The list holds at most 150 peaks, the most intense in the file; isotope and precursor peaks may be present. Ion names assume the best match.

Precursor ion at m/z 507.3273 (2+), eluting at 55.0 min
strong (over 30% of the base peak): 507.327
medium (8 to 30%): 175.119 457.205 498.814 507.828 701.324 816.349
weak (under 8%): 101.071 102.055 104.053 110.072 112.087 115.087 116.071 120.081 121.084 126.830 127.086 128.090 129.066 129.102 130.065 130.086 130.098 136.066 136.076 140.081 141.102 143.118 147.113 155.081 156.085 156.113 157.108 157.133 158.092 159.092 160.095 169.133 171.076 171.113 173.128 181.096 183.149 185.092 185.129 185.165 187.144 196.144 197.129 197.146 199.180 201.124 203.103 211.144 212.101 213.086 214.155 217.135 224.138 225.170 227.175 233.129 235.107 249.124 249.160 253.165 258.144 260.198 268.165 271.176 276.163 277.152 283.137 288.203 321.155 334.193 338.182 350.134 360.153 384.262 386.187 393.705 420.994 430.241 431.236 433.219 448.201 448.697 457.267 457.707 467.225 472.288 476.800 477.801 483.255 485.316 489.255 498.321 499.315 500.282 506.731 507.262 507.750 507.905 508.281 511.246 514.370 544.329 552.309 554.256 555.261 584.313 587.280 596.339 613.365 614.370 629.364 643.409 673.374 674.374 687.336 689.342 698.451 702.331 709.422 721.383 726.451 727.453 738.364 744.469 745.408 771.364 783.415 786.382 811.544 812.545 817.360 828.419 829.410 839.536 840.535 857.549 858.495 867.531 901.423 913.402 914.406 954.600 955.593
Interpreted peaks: 175.119 is y1 +R | 288.203 is y2 +L | 514.370 is y4 +LL | 643.409 is y5 +E | 744.469 is y6 +T | 857.549 is y7 +L | 500.282 is b4 | 613.365 is b5 +L | 726.451 is b6 +L | 839.536 is b7 +L | 157.108 is y1-H2O | 158.092 is y1-NH3 | 271.176 is y2-NH3 | 384.262 is y3-NH3 | 253.165 is b2-NH3 | 483.255 is b4-NH3 | 596.339 is b5-NH3 | 709.422 is b6-NH3 | 472.288 is a4 | 698.451 is a6 | 811.544 is a7 | 498.321 is precursor-H2O(2+) | 498.814 is precursor-NH3(2+) | 507.327 is precursor(2+) | 457.267 is internal LTEL | 102.055 is E immonium | 112.087 is R-NH3 immonium | 499.315 is precursor-NH3(2+) M+1 | 507.828 is precursor(2+) M+1 | 614.370 is b5 M+1 | 727.453 is b6 M+1 | 812.545 is a7 M+1 | 840.535 is b7 M+1
Candidates, best first:
1) RLTELLLR, confident
PTMs: none
Elemental formula: C45H84N14O12
Mass error: +0.7 ppm
Intensity explained: 56%
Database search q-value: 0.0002
Protein's organism: Homo sapiens

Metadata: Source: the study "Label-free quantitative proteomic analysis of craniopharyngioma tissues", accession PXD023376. Material from Homo sapiens was analysed. The sample: material: tumor tissue; clinical group: papillary craniopharyngioma. Digest: trypsin. MS instrument: Q Exactive Plus | fragmentation: HCD.